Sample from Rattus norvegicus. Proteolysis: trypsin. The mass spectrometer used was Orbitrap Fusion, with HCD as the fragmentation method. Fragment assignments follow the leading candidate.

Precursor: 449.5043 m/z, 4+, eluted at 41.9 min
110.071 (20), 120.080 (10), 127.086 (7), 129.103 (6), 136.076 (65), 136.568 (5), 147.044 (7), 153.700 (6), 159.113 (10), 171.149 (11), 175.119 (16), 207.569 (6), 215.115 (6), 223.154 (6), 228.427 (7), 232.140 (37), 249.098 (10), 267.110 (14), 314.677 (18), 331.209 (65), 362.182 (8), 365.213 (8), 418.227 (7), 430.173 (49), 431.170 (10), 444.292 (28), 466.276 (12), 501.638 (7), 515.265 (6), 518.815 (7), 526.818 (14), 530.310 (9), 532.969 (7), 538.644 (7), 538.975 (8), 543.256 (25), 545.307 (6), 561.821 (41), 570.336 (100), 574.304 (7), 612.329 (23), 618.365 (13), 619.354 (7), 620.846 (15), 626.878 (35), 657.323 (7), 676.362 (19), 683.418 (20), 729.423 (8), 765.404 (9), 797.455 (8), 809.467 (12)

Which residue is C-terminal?
Arginine (R)

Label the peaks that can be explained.
175.12,y1
232.14,y2
331.21,y3
444.29,y4
797.46,y7
526.82,y9^2
570.34,y10^2
626.88,y11^2
683.42,y12^2
501.64,y13^3
430.17,b3
543.26,b4
612.33,b10^2
676.36,b11^2
215.12,y2-NH3
561.82,y10-NH3^2
618.37,y11-NH3^2
249.10,internal-EH-H2O
267.11,internal-EH
110.07,immonium H
136.08,immonium Y

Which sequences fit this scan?
YEHIISVRPQQLVGR
Confidence: 99%